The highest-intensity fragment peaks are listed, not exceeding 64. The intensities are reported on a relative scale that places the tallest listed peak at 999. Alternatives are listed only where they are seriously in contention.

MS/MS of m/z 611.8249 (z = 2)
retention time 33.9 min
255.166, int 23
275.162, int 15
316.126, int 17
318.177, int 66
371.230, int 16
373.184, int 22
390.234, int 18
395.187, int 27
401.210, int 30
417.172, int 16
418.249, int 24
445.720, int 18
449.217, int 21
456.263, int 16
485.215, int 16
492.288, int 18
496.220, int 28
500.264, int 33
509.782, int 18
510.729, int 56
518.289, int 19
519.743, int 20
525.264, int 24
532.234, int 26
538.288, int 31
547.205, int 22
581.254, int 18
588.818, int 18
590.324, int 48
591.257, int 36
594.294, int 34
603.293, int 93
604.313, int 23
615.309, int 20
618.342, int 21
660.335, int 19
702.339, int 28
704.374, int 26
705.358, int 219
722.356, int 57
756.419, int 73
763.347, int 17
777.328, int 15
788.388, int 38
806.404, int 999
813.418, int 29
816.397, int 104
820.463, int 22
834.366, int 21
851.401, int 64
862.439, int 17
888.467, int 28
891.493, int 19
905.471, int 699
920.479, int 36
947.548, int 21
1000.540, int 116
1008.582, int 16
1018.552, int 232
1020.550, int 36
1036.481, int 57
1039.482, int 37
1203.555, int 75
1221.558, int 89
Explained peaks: 318.177 b3, 395.187 y8-NH3(2+), 509.782 y10(2+), 518.289 b5, 590.324 y6, 615.309 b6-H2O, 705.358 y7, 788.388 y8-H2O, 806.404 y8, 905.471 y9, 1000.540 y10-H2O, 1018.552 y10
Top hit: GFIVTDAIMAGK
Conf.: near certain
Could also be: none found
Modifications: none; Molecular formula: C55H91N13O16S; Error: -6.1 ppm; Matched intensity: 60%; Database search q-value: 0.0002; Protein: NAD(P)-binding protein (PDIGIT_LOCUS10507, A0A9W4UK09); Taxon: Periconia digitata; Residues the ladder does not order: G1-F2, A7-K12

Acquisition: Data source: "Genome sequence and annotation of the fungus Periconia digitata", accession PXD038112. Sampled organism(s): Periconia digitata. Sample conditions: strain: Y3 (CNCM I-4278); material: mycelium. The peptides result from digestion with trypsin. The mass spectrometer used for acquisition was timsTOF Pro.